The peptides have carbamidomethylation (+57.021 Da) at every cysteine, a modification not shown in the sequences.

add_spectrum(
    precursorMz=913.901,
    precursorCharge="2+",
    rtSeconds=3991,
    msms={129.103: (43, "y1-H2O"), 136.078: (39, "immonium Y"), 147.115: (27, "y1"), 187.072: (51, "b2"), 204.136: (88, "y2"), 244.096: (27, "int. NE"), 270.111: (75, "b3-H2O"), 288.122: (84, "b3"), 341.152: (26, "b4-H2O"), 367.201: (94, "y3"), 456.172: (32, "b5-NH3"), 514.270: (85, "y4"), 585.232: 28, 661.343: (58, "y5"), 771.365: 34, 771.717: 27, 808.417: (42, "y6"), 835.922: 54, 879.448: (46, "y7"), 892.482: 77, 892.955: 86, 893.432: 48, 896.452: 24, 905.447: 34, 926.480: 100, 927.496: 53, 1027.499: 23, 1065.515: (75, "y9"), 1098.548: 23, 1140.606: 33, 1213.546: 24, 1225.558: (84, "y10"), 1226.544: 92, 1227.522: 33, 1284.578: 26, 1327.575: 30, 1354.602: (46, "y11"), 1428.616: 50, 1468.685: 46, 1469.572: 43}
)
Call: GETANECGEAFFFYGK
Estimated confidence: near certain, 99%
Chemical formula: C82H111N19O27S; Calculated monoisotopic mass: 1825.7618 Da; Matched intensity: 51%; Bond coverage: 12 of 15; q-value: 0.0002; Protein match: Nuclear autoantigenic sperm protein (NASP, P49321); Residues: 78-93; Organism: Homo sapiens; Neutral mass: 1825.787 Da; Residues whose order the peaks leave open: G1-E2, A4-N5, G8-E9

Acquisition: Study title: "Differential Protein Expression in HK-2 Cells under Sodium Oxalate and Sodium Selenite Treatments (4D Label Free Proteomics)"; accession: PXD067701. The specimen is from Homo sapiens. Recorded for this sample: strain: HK-2; material: cells. Digest: trypsin. Instrument = Q Exactive; fragmentation = HCD.